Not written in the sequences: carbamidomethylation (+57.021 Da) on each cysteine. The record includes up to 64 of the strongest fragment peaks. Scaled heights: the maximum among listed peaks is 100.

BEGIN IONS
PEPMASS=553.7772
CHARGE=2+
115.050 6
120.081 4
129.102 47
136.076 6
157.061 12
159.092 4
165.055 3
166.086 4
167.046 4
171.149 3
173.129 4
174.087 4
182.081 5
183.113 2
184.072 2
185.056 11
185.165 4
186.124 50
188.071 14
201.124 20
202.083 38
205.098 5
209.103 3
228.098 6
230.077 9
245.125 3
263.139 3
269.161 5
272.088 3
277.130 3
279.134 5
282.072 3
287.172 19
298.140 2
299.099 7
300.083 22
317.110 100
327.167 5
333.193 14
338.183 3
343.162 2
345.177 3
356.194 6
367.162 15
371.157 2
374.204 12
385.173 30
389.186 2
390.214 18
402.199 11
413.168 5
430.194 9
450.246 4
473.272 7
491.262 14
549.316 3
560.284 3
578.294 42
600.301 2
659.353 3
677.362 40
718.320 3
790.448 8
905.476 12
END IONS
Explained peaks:
159.092: immonium W
174.087: a2
184.072: b2-H2O
185.056: b2-NH3
186.124: int. GK
202.083: b2
205.098: y1
230.077: int. ND
269.161: int. TGK-H2O
287.172: int. TGK
299.099: b3-H2O
300.083: b3-NH3
317.110: b3
333.193: y2
343.162: int. NDI
345.177: int. VSTG
374.204: int. STGK
390.214: y3
402.199: a4
413.168: b4-NH3
430.194: b4
491.262: y4
560.284: y5-H2O
578.294: y5
659.353: y6-H2O
677.362: y6
790.448: y7
905.476: y8
Likeliest peptide: SNDIVSTGKW
Reliability: near certain, 99%
Modifications: none; Chemical formula: C48H75N13O17; Calculated monoisotopic mass: 1105.5404 Da; Explained intensity: 65%; Cleavages seen: 8 of 9; Species: Caenorhabditis elegans; Order taken from the database: S1-N2

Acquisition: Sampled organism(s): Caenorhabditis elegans. Recorded for this sample: strain: syp-4::ha(ie29); gfp::cosa-1(meIs8); genotype: HA-tagged SYP-4, GFP-tagged COSA-1; material: meiotic nuclei from germline; time: young adult (48 hours after L1); medium: peptone-enriched nematode growth medium with E. coli OP50; treatment: bait: anti-HA antibody (SYP-4::HA); extract: anti-HA immunoprecipitation, in-gel digestion. Proteolysis was carried out with chymotrypsin.